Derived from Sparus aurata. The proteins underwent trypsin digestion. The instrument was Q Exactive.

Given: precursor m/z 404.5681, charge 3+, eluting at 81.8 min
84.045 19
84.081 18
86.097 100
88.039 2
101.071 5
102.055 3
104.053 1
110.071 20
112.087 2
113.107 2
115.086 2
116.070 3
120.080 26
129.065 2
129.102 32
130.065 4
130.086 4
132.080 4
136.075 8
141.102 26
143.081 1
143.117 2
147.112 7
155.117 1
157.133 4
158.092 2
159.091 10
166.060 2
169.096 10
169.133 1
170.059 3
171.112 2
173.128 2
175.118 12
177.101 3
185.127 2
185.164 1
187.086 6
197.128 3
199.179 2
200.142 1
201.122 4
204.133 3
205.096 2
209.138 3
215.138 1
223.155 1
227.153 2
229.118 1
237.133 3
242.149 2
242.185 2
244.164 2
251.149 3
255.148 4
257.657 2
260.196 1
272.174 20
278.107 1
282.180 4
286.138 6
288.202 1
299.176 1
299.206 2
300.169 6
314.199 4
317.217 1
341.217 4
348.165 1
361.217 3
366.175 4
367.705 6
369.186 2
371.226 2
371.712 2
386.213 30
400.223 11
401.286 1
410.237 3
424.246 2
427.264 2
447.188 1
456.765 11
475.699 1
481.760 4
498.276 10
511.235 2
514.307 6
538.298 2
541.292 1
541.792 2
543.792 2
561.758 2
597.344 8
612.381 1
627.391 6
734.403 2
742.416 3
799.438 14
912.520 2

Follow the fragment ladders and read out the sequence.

The precursor at m/z 404.5681 with charge 3+ has a neutral mass of 1210.682 Da.

y series, C-terminal end first, starting from the mass of water plus a proton (19.018):
y1 175.118: +156.100 = R
y3 386.213: +211.095 = maybe N + P; order not shown
y4 514.307: +128.094 = K
y5 627.391: +113.084 = L/I
y6 742.416: +115.025 = D
y7 799.438: +57.022 = G
y8 912.520: +113.082 = L/I
From the last y ion to the whole peptide (MH+): 299.17 = maybe L/I + W; order not shown

Putting the steps together: [299.17 Da]LGDLK[211.095 Da]R. This is not a full sequence. Each L may be isoleucine.

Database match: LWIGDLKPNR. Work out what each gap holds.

- LW: calculated 299.163, observed 299.17
- PN: calculated 211.096, observed 211.095
Its calculated mass is 1210.682 Da, and the precursor gives 1210.682.

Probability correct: 98%
Assignments:
86.10 immonium L/I
386.21 y3
272.17 a2
84.08 immonium K-NH3
799.44 y7
175.12 y1
456.77 y8++
400.22 y7++
159.09 immonium W
300.17 b2
286.14 internal IGD
627.39 y5
514.31 y4
314.20 y5++
201.12 internal DL-CO
742.42 y6
171.11 internal IG
257.66 y4++
143.12 internal IG-CO
369.19 y3-NH3
112.09 immonium R-NH3
242.19 internal LK
158.09 y1-NH3
371.71 y6++
88.04 immonium D
541.79 y9-NH3++ isotope
912.52 y8
541.29 y9-NH3++
229.12 internal DL